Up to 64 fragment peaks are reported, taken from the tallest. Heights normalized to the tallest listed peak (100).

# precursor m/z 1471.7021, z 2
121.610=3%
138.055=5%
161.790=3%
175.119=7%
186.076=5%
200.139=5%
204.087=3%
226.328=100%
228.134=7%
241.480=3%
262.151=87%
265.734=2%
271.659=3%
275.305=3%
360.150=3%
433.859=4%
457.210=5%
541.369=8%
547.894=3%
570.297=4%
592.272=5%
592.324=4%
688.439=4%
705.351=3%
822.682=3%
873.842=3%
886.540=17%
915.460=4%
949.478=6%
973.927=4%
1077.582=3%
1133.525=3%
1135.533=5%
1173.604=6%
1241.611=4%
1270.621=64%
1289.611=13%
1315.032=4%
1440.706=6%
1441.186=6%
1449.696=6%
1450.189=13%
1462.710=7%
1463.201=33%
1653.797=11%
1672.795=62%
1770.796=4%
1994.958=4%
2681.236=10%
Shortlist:
#1 NIFSFYLNRDPTGQPGGELMLGGTDSR (0.90)
Theoretical neutral mass: 2941.4029 Da
Error: -4.5 ppm
Explained intensity: 55%
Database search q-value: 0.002
Precursor neutral mass: 2941.390 Da
Peak annotations:
- y(1), 175.119
- a(2), 200.139
- b(2), 228.134
- y(2), 262.151
- y(3)-NH3, 360.150
- y(6), 592.272
- y(7), 705.351
- y(9), 949.478
- y(11), 1135.533
- b(10), 1270.621
- y(13), 1289.611
- prec-H2O²⁺, 1462.710
- prec-NH3²⁺, 1463.201
- b(14), 1653.797
- y(17), 1672.795
- y(18)-NH3, 1770.796

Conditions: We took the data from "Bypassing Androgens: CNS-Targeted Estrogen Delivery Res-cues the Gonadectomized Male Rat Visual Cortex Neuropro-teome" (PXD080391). The sample comes from Rattus norvegicus. Sample conditions: strain: Brown Norway; material: visual cortex; treatment: orchiectomy. The enzyme used for digestion was trypsin. Acquisition instrument: Orbitrap Exploris 480.